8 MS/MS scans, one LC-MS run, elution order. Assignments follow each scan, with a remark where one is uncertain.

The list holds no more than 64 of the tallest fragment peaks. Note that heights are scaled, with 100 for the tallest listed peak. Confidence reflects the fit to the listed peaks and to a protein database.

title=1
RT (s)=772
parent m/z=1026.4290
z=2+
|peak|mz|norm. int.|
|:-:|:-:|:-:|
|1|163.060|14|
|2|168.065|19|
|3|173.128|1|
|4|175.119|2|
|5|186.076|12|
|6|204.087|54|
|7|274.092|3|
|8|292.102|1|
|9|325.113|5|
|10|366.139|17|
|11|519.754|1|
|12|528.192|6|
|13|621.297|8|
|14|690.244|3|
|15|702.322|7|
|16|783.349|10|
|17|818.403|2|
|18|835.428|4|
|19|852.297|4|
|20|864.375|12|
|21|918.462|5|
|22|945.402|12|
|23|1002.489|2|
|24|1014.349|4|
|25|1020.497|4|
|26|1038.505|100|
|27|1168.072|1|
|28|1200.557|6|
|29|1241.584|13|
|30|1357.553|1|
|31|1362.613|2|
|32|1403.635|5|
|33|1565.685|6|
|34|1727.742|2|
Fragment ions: nothing assigned
Proposed sequence: no reliable match
Measured neutral mass: 2050.843 Da

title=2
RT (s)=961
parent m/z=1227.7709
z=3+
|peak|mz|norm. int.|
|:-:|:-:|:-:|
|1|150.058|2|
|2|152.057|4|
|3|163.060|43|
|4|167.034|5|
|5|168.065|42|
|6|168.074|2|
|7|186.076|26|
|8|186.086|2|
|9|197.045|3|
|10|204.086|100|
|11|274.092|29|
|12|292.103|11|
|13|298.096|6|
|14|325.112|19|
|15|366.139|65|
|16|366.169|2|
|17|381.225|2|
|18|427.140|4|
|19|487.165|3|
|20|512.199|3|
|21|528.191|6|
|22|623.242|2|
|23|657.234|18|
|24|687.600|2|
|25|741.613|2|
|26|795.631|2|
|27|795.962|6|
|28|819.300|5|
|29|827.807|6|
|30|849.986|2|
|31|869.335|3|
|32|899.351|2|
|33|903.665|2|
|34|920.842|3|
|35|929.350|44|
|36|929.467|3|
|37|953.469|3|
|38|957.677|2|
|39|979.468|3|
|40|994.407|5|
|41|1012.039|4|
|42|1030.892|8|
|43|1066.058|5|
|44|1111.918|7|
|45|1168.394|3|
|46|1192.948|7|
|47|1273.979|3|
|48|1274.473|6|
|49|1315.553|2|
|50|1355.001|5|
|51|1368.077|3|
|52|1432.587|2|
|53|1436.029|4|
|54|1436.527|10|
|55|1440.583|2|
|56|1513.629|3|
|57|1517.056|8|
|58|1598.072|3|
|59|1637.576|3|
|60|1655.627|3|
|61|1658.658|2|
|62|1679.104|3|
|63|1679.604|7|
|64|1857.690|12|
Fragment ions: oxonium HexNAc-2H2O (168.065), oxonium HexNAc-H2O (186.076), oxonium HexNAc (204.086), b2+ (298.096), oxonium HexHexNAc (366.139), b3+ (427.140), oxonium Hex2HexNAc (528.191), y5+ (623.242), Y2+++ (687.600), Y3+++ (741.613), Y4+++ (795.631), Y4+++ isotope (795.962), Y0++ (827.807), y7+ (899.351), Y1++ (929.350), Y2++ (1030.892), Y3++ (1111.918), Y4++ (1192.948), Y5++ (1273.979), Y5++ isotope (1274.473), Y1+ (1857.690)
Proposed sequence: C(+57.02)HEGNGTFEC(+57.02)GAC(+57.02)R with an N-glycan of about 2027 Da, composition not settled
Match confidence: 0.90
Measured neutral mass: 3680.291 Da

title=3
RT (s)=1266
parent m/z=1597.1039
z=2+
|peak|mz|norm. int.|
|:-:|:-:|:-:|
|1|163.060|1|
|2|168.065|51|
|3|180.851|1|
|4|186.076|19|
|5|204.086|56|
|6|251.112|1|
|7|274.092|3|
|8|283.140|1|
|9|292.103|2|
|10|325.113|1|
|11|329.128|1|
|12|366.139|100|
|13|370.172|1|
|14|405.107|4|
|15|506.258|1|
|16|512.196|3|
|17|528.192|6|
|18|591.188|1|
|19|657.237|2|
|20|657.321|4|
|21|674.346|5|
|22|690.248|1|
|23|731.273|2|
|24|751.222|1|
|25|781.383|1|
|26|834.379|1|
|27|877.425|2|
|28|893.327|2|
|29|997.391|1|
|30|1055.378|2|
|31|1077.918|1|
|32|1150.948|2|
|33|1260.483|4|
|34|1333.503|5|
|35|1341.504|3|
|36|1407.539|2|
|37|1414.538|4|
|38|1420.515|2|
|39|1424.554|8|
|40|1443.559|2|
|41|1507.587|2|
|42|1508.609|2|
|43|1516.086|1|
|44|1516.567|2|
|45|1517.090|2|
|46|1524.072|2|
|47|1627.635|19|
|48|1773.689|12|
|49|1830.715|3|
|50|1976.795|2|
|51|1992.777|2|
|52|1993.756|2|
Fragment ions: oxonium HexNAc-2H2O (168.065), oxonium HexNAc-H2O (186.076), oxonium HexNAc (204.086), internal PAN (283.140), internal C(+57.02)PA (329.128), oxonium HexHexNAc (366.139), internal PANS (370.172), b3+ (405.107), y5+ (506.258), oxonium HexHexNAcFuc (512.196), oxonium Hex2HexNAc (528.192), b4+ (591.188), y7-NH3+ (657.321), y7+ (674.346), b5+ (751.222), y8+ (834.379), Y4++ (1077.918), Y0+ (1424.554), Y1+ (1627.635), Y1+Fuc+ (1773.689), Y2+ (1830.715), Y2+Fuc+ (1976.795), Y3+ (1992.777)
Proposed sequence: DEC(+57.02)WC(+57.02)PANSTGK with an N-glycan of about 1769 Da, composition not settled
Match confidence: 0.90
Measured neutral mass: 3192.193 Da

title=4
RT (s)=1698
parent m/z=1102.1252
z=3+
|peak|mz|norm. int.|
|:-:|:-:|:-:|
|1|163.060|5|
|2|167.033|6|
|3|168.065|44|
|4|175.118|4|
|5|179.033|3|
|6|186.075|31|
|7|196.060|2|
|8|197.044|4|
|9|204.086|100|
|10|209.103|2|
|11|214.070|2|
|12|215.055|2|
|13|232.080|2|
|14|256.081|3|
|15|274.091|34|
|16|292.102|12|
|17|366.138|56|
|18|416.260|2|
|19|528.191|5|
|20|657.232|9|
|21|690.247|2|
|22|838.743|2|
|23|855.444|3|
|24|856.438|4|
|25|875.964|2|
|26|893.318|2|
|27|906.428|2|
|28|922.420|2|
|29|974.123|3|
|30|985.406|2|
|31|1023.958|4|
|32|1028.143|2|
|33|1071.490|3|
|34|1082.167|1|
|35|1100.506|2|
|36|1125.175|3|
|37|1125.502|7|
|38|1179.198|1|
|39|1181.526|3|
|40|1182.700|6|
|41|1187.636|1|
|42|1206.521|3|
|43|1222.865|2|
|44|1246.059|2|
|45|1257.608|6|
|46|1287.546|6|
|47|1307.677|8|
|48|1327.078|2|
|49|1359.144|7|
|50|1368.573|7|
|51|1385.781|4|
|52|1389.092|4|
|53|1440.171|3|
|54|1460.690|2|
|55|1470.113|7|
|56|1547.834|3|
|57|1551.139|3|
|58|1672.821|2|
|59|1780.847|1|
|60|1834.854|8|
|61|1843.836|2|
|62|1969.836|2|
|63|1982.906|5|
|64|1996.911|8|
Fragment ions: nothing assigned
Proposed sequence: unassigned
Measured neutral mass: 3303.354 Da

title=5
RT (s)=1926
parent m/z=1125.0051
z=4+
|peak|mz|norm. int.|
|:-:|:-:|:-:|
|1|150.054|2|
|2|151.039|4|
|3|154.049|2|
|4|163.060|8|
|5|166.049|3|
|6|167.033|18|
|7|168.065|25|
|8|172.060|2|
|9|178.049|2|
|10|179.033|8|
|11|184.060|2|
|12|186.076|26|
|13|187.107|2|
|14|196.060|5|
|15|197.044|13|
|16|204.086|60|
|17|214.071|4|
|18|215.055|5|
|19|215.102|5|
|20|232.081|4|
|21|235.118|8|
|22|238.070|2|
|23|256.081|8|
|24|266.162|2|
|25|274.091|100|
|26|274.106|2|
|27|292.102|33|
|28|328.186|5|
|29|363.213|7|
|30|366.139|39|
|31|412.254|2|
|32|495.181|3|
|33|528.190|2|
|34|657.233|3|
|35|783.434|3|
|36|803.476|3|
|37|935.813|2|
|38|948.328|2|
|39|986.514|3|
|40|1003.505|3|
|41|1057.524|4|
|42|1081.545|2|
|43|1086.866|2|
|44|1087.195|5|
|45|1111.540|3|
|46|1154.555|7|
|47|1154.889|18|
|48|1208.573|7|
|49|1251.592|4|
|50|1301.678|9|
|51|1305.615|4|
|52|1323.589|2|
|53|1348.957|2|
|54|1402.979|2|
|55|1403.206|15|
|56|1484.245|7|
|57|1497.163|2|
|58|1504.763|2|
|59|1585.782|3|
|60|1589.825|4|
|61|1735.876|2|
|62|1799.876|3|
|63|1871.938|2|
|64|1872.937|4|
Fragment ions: nothing assigned
Proposed sequence: unidentified
Measured neutral mass: 4495.991 Da

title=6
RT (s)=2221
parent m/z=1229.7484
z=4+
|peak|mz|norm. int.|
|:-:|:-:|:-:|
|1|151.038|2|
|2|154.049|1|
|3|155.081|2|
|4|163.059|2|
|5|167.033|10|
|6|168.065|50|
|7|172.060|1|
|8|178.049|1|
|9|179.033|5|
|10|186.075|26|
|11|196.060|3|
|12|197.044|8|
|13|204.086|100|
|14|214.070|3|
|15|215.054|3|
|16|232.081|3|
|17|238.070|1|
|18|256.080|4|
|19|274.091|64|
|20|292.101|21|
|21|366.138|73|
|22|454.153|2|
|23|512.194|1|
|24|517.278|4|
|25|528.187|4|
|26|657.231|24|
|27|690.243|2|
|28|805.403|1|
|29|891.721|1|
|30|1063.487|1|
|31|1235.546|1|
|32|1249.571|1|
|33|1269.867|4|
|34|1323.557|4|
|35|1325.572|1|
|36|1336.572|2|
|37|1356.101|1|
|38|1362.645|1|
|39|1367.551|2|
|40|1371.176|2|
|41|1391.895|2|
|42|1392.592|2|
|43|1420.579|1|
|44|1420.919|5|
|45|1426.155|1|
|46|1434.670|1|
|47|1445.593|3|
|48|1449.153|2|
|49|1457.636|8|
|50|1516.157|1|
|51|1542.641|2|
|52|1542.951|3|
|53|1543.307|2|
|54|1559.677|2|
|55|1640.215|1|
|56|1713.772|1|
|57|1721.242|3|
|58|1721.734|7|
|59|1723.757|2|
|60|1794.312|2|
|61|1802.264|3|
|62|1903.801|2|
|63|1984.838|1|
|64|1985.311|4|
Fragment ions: internal PG (155.081), oxonium HexNAc-2H2O (168.065), oxonium HexNAc-H2O (186.075), oxonium HexNAc (204.086), oxonium NeuAc-H2O (274.091), oxonium NeuAc (292.101), oxonium HexHexNAc (366.138), y4+ (517.278), oxonium Hex2HexNAc (528.187), oxonium HexHexNAcNeuAc (657.231), y6+ (805.403), y8+ (1063.487), y9+ (1249.571), Y0++ (1356.101), y10+ (1362.645), b13-NH3+ (1445.593), Y1++ (1457.636), Y3++ (1640.215), Y4++ (1721.242), Y4++ isotope (1721.734), Y5++ (1802.264)
Proposed sequence: ELPGVC(+57.02)NETM(+15.99)MALWEEC(+57.02)KPC(+57.02)LK with an N-glycan of about 2205 Da, composition not settled
Match confidence: 0.90
Measured neutral mass: 4914.964 Da

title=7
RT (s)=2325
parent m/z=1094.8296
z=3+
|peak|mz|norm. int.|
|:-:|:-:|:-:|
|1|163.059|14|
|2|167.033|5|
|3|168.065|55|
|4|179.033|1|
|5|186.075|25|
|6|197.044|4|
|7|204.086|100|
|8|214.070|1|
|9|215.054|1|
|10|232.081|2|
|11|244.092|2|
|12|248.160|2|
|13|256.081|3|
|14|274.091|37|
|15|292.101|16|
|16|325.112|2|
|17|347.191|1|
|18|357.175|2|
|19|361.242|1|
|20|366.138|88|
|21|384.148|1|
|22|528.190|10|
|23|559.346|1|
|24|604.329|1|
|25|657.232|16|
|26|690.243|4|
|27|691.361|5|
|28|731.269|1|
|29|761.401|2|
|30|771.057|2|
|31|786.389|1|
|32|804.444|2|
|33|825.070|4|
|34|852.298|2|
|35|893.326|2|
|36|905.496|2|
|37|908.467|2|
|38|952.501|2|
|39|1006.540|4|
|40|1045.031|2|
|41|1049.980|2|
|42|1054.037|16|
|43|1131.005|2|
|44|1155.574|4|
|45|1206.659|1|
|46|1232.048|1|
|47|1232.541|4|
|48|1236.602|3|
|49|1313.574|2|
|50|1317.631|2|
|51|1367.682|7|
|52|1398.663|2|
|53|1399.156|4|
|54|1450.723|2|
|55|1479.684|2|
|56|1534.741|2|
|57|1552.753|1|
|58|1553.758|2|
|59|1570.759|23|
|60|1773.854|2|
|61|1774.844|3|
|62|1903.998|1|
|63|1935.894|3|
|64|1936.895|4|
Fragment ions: oxonium HexNAc-2H2O (168.065), oxonium HexNAc-H2O (186.075), oxonium HexNAc (204.086), b2+ (244.092), y2+ (248.160), b3+ (357.175), y3+ (361.242), oxonium HexHexNAc (366.138), oxonium Hex2HexNAc (528.190), y5+ (604.329), y6+ (691.361), y7+ (804.444), y8+ (905.496), Y0++ (952.501), y9+ (1006.540), Y1++ (1054.037), Y2++ (1155.574), y11+ (1206.659), Y3++ (1236.602), Y4++ (1317.631), Y5++ (1398.663), Y5++ isotope (1399.156), Y0+ (1903.998)
Proposed sequence: QDILNNSLTTLSQDITK carrying about 1378 Da of N-glycan of unsettled composition
Match confidence: 0.90
Measured neutral mass: 3281.467 Da

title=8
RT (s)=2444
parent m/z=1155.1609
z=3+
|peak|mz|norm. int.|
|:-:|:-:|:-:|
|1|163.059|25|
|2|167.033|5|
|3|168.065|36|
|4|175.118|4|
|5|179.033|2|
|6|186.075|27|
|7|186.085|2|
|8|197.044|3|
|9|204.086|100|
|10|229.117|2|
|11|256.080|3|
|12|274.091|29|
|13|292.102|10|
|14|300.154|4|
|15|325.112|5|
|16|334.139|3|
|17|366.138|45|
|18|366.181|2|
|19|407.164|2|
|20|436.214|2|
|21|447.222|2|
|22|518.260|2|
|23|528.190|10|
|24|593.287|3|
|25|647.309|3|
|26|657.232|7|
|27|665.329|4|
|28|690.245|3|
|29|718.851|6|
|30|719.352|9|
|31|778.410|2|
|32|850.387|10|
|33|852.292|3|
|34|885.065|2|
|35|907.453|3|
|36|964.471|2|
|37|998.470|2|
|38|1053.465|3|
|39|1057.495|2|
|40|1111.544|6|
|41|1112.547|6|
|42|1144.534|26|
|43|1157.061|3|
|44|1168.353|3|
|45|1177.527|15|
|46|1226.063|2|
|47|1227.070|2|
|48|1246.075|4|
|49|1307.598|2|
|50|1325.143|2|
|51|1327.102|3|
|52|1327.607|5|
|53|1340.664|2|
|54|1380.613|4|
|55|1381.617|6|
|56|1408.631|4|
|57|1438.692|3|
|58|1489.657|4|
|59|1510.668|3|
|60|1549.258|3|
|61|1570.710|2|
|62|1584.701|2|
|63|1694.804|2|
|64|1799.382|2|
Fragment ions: oxonium HexNAc-2H2O (168.065), y1+ (175.118), oxonium HexNAc-H2O (186.075), oxonium HexNAc (204.086), b2+ (229.117), b3+ (300.154), internal DAF (334.139), oxonium HexHexNAc (366.138), internal AFF (366.181), y4+ (436.214), b4+ (447.222), oxonium Hex2HexNAc (528.190), y6+ (647.309), b6+ (665.329), b7+ (778.410), Y3+++ (885.065), b8+ (907.453), b9+ (964.471), b10+ (1111.544), b10+ isotope (1112.547), Y1++ (1144.534), Y2++ (1246.075), Y3++ (1327.102), Y3++ isotope (1327.607), b13+ (1438.692)
Proposed sequence: LDAFFALEGFPTEPNSSSR, glycosylated (about 1378 Da of glycan, composition uncertain)
Match confidence: 0.90
Measured neutral mass: 3462.461 Da

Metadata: Tissue samples come in paired C and N pieces from nine donors (G2–G10), possibly cancer and adjacent normal tissue. Plasma and RB samples were processed in triplicate with additional pretreatment variants (SMSC, RPR). The enzyme used for digestion was trypsin. MS/MS fragmentation: HCD.